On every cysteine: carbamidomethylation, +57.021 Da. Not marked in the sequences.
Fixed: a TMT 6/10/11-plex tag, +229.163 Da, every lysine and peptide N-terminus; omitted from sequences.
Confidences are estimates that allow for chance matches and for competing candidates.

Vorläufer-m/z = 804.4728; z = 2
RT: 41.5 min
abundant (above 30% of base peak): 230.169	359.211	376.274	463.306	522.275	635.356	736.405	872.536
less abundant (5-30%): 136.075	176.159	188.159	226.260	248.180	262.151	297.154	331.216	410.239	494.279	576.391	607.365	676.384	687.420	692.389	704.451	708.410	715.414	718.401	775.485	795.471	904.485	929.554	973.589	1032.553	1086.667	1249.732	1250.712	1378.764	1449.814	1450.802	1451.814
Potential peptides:
1. EYITPAQISK: high
PTMs: only the fixed ones
Precursor mass error: -1.6 ppm
Backbone bonds with an ion: 9 of 9
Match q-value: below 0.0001
Order not fixed by the main ion series: none
Fragment assignments: Imm-Y (136.08), intact tag (230.17), int(PAQ) (297.15), a1 (331.22), b1 (359.21), y1 (376.27), int(PAQI) (410.24), y2 (463.31), a2 (494.28), b2 (522.28), y3 (576.39), a3 (607.37), b3 (635.36), y4-NH3 (687.42), y4 (704.45), a4 (708.41), b4-H2O (718.40), b4 (736.41), y5 (775.49), parent-H2O^2 (795.47), y6 (872.54), y7 (973.59), b7 (1032.55), y8 (1086.67), y9 (1249.73)

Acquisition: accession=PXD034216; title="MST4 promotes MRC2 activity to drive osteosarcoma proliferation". The sample was obtained from Homo sapiens. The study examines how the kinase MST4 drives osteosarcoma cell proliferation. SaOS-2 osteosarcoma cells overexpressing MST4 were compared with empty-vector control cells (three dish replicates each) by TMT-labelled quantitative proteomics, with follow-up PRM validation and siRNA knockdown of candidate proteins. Experimental condition: strain: SaOS-2; material: osteosarcoma cells; tmt mix: MST4 overexpression and empty vector control, three replicates each. Enzyme used for proteolysis: trypsin. Run on Orbitrap Fusion, fragmented with HCD.